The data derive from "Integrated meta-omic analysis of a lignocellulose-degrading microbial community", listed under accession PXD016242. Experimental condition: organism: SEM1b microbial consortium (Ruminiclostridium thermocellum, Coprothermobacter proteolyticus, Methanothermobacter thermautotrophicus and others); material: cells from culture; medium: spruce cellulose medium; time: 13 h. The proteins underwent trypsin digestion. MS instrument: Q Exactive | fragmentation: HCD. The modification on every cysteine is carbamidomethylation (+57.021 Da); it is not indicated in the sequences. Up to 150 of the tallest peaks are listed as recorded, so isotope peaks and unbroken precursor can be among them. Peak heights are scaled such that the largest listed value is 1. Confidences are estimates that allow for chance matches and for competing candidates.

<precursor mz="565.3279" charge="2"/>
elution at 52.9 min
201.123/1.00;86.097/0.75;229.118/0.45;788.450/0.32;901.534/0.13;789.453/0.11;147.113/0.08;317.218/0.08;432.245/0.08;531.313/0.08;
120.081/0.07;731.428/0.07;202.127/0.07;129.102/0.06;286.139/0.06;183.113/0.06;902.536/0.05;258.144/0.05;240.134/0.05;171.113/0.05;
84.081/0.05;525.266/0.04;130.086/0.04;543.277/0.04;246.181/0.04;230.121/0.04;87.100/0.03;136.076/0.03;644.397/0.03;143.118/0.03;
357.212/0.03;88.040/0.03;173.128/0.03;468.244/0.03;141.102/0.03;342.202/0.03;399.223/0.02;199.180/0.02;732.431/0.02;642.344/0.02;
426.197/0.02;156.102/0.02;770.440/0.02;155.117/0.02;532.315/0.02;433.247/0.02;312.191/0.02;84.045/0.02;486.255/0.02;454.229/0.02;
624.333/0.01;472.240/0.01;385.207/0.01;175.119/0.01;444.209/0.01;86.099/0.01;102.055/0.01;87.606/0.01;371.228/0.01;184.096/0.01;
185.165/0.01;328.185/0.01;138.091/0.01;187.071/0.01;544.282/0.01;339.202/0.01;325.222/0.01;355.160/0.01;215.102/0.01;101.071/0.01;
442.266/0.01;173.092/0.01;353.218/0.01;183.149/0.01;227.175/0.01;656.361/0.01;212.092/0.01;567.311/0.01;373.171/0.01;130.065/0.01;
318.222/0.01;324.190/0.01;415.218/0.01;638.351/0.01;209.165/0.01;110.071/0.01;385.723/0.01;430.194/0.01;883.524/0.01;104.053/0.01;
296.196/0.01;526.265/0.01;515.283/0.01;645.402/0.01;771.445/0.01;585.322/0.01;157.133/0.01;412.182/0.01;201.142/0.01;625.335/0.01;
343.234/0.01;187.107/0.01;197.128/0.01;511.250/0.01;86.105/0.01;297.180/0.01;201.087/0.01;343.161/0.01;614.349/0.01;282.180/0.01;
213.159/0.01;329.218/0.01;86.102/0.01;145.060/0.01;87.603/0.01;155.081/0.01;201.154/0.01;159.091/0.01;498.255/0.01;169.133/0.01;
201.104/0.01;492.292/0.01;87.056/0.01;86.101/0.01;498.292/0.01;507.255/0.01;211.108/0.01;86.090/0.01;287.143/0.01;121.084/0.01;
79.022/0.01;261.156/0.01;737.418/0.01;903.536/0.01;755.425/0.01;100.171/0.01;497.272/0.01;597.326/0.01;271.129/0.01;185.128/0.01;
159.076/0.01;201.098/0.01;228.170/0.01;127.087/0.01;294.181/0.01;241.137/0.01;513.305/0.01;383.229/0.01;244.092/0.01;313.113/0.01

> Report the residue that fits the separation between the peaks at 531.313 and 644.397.
Gap: 113.084 | Match: leucine or isoleucine (L/I) | Residue mass: 113.084

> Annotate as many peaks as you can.
y1 147.113 | y2 246.181 | y3 317.218 | y4 432.245 | y5 531.313 | y6 644.397 | y7 731.428 | y8 788.450 | y9 901.534 | b2 229.118 | b3 342.202 | b4 399.223 | b5 486.255 | y1-H2O 129.102 | y1-NH3 130.086 | y2-H2O 228.170 | y4-NH3 415.218 | y5-H2O 513.305 | y7-H2O 2+ 357.212 | y8-H2O 770.440 | y8-H2O 2+ 385.723 | y9-H2O 883.524 | y9-H2O 2+ 442.266 | b2-H2O 211.108 | b3-H2O 324.190 | b5-H2O 468.244 | a1 88.040 | a2 201.123 | a4 371.228 | int. LG-CO 143.118 | int. GS 145.060 | int. DA-CO 159.076 | int. LG 171.113 | int. IV-CO 185.165 | int. DA 187.071 | int. VD-CO 187.107 | int. LL-CO 199.180 | int. IV 213.159 | int. VD 215.102 | int. LL 227.175 | int. LGS-H2O 240.134 | int. LGS 258.144 | int. VDA 286.139 | int. IVD 328.185 | int. VDAV 385.207 | immonium K-NH3 84.081 | immonium L/I 86.097 | a2 isotope 202.127 | b2 isotope 230.121 | int. LGS-H2O isotope 241.137 | int. VDA isotope 287.143 | y3 isotope 318.222 | y4 isotope 433.247 | y5 isotope 532.315 | y6 isotope 645.402 | y7 isotope 732.431 | y8-H2O isotope 771.445 | y8 isotope 789.453 | y9 isotope 902.536 | y9 2nd isotope 903.536

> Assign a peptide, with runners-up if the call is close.
DLLGSIVDAVK - 99%

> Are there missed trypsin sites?
Zero.

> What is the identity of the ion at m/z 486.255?
The annotation at m/z 486.255 is b5, which stands for the first 5 residues (DLLGS), charge 1+.